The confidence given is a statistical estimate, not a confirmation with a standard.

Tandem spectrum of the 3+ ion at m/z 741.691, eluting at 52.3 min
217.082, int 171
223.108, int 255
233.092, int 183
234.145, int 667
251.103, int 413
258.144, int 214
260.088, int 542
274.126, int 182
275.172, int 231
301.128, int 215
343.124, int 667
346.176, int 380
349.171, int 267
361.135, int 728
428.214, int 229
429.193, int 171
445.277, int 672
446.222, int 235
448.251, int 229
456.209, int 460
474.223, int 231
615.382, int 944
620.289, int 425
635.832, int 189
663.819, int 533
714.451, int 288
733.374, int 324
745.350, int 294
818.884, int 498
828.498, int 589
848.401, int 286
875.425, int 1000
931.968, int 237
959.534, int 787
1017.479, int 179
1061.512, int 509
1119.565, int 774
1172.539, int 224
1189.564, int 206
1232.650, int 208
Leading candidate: SGDTILFYHQGGVDIGDVDSK
Probability correct: 99%
Mods: none
Elemental formula: C97H147N25O35
Theoretical neutral mass: 2222.0491 Da
Share of listed intensity explained: 55%
Bonds covered: 13 of 20
Measured neutral mass: 2222.051 Da
Marked peaks:
217.082, int 171 (internal DT)
223.108, int 255 (n/a)
233.092, int 183 (n/a)
234.145, int 667 (y2)
251.103, int 413 (n/a)
258.144, int 214 (n/a)
260.088, int 542 (b3)
274.126, int 182 (n/a)
275.172, int 231 (n/a)
301.128, int 215 (internal YH)
343.124, int 667 (b4-H2O)
346.176, int 380 (n/a)
349.171, int 267 (y3)
361.135, int 728 (b4)
428.214, int 229 (n/a)
429.193, int 171 (n/a)
445.277, int 672 (n/a)
446.222, int 235 (a5)
448.251, int 229 (n/a)
456.209, int 460 (b5-H2O)
474.223, int 231 (b5)
615.382, int 944 (n/a)
620.289, int 425 (y6)
635.832, int 189 (n/a)
663.819, int 533 (y13^2)
714.451, int 288 (n/a)
733.374, int 324 (y7)
745.350, int 294 (y14^2)
818.884, int 498 (y15^2)
828.498, int 589 (n/a)
848.401, int 286 (y8)
875.425, int 1000 (y16^2)
931.968, int 237 (y17^2)
959.534, int 787 (n/a)
1017.479, int 179 (n/a)
1061.512, int 509 (y11)
1119.565, int 774 (n/a)
1172.539, int 224 (y12-NH3)
1189.564, int 206 (y12)
1232.650, int 208 (n/a)

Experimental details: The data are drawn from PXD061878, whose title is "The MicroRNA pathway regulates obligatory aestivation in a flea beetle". Organism(s): Psylliodes chrysocephalus. Experimental condition: material: whole body, adult females (pool of 4). Digest: trypsin. Peptides were fragmented with HCD and the spectra were recorded on Q Exactive.